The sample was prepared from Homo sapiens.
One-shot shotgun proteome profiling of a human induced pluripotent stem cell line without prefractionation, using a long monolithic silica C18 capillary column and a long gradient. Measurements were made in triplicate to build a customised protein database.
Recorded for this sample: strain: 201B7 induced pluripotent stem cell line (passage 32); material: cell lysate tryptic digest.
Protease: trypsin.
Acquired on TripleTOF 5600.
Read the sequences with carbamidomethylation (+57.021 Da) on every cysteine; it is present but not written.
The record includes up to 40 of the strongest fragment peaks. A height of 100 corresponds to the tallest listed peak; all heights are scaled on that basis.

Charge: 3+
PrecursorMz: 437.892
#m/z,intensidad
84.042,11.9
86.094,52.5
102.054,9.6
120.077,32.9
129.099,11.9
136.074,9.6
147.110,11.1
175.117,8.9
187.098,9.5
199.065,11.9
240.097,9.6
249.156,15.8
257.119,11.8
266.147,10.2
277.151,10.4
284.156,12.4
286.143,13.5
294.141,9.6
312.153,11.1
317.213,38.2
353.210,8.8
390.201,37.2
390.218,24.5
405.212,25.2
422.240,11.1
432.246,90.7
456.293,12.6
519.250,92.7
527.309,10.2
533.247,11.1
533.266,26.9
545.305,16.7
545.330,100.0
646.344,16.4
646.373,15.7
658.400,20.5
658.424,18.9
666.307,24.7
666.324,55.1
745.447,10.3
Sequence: YLQQIFESQR
Probability: 0.99
Calculated mass: 1310.6619 Da | Precursor neutral mass: 1310.654 Da | Order taken from the database: Y1-L2, E7-Q9
Explained peaks:
86.094  Imm-L/I
102.054  Imm-E
120.077  Imm-F
136.074  Imm-Y
175.117  y1
187.098  y3-NH3^2
249.156  a2
277.151  b2
390.201  y6^2
405.212  b3
519.250  y4
533.266  b4
646.344  b5
666.324  y5